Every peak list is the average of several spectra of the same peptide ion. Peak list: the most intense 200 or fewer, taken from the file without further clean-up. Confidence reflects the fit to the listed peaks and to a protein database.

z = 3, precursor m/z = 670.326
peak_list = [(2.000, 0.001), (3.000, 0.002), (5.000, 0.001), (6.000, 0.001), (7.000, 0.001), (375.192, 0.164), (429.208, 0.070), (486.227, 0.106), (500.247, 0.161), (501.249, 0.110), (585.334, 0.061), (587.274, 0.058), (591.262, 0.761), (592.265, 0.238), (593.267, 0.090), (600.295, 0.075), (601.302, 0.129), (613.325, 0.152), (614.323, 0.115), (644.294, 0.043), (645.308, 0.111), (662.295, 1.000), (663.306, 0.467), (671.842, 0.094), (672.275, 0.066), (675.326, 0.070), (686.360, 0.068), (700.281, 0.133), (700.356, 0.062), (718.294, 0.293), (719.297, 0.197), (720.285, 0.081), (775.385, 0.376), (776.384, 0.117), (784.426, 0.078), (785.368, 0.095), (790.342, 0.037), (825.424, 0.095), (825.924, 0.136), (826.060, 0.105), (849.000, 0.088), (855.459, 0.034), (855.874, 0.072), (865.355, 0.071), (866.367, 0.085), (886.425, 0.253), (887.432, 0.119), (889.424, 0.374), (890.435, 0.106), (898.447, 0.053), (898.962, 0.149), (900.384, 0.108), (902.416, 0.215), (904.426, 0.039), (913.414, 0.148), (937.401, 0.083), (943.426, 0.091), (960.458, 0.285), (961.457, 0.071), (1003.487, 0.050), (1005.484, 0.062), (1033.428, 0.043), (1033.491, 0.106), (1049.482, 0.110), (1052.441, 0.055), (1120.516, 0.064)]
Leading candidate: IAPSMLSSDFANLASEAER
Confidence: 99%
Chemical formula: C85H137N23O31S | Bond coverage: 10 of 18 | Residues whose order the peaks leave open: I1-M5, S8-D9, S15-E16, A17-R19
Assigned peaks: 375.192 -> y3 | 591.262 -> y5 | 662.295 -> y6 | 775.385 -> y7 | 889.424 -> y8 | 960.458 -> y9 | 500.247 -> b5 | 613.325 -> b6 | 700.356 -> b7 | 902.416 -> b9 | 1049.482 -> b10 | 1120.516 -> b11 | 486.227 -> y4-H2O | 644.294 -> y6-H2O | 943.426 -> y9-NH3 | 855.874 -> y16-NH3++ | 585.334 -> a6 | 429.208 -> int(PSML) | 501.249 -> b5 isotope | 592.265 -> y5 isotope | 593.267 -> y5 2nd isotope | 614.323 -> b6 isotope | 663.306 -> y6 isotope | 776.384 -> y7 isotope | 890.435 -> y8 isotope | 961.457 -> y9 isotope

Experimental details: The material is from Zea mays. Fragmentation mode: CID.